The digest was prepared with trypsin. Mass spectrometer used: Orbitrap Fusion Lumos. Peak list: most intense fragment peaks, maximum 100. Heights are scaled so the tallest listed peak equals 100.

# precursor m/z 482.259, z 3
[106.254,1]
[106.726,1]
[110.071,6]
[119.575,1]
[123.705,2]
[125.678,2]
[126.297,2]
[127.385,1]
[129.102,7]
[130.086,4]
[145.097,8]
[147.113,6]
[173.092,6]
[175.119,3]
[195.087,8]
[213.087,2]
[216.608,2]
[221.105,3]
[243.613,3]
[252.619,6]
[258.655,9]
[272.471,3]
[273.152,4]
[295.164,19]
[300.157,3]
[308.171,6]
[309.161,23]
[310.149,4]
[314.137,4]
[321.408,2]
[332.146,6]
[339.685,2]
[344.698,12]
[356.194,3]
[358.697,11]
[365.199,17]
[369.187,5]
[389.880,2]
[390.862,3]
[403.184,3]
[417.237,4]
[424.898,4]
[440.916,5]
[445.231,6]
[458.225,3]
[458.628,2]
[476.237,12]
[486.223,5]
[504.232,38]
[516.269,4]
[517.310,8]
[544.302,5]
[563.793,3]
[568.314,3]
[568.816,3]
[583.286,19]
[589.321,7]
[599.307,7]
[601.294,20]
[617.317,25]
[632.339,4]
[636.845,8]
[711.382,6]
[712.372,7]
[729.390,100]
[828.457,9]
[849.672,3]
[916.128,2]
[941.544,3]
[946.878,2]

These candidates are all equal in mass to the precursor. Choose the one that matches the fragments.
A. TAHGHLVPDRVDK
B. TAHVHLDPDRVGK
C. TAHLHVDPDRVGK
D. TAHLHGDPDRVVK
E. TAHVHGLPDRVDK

A = TAHGHLVPDRVDK. Match counts for b and y ions: 16 for A, 5 for B, 5 for C, 8 for D and 10 for E.

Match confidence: secure
Annotated peaks:
110.071,immonium H
129.102,y(1)-H2O
130.086,y(1)-NH3
145.097,a(2)
147.113,y(1)
173.092,b(2)
195.087,int HG
213.087,int PD
243.613,b(5)-H2O^2
252.619,b(5)^2
300.157,b(6)-H2O^2
308.171,int GHL
309.161,b(6)^2
310.149,b(3)
332.146,int HGH
356.194,y(6)-H2O^2
358.697,b(7)^2
365.199,y(6)^2
369.187,int PDR
403.184,int AHGH
424.898,y(11)^3
445.231,int HGHL
476.237,a(5)
486.223,b(5)-H2O
504.232,b(5)
517.310,y(4)
568.314,y(10)^2
568.816,y(10)^2 13C
583.286,int PDRVD
589.321,a(6)
599.307,b(6)-H2O
617.317,b(6)
632.339,y(5)
636.845,y(11)^2
711.382,y(6)-H2O
729.390,y(6)
828.457,y(7)
941.544,y(8)